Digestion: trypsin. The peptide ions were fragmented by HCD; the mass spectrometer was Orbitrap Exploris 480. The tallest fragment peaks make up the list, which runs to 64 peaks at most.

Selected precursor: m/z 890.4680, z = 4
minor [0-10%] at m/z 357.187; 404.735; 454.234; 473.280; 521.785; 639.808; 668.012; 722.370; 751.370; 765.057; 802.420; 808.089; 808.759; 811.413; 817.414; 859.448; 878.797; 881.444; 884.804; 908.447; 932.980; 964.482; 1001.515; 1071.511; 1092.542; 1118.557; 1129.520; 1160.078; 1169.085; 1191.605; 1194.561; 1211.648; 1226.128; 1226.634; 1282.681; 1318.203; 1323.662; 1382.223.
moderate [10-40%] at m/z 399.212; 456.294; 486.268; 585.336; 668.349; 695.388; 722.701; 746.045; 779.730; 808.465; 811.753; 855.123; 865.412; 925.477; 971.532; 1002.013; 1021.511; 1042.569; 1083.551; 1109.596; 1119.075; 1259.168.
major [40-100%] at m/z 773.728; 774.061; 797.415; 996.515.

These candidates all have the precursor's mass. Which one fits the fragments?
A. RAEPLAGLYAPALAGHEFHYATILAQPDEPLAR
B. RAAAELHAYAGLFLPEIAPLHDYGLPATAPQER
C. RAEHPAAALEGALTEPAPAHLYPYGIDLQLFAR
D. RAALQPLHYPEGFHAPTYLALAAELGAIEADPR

A: RAEPLAGLYAPALAGHEFHYATILAQPDEPLAR. The counts of b and y ions that match are 29 for A, 1 for B, 2 for C and 1 for D.

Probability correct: 0.99
Peak annotations: b3 357.187, y7++ 399.212, b8++ 404.735, b4 454.234, y4 456.294, b9++ 486.268, b10++ 521.785, y5 585.336, b19+++ 668.012, b19+++ isotope 668.349, b7 695.388, b20+++ 722.370, b21+++ 746.045, b22+++ 779.730, y7 797.415, b8 808.465, b23+++ 817.414, b24+++ 855.123, b17++ 859.448, b25+++ 878.797, y8-NH3 908.447, y8 925.477, b18++ 932.980, b9 971.532, y9 996.515, b19++ 1001.515, b19++ isotope 1002.013, b10 1042.569, y10 1109.596, b21++ 1118.557, b22-H2O++ 1160.078, b22++ 1169.085, y23++ 1259.168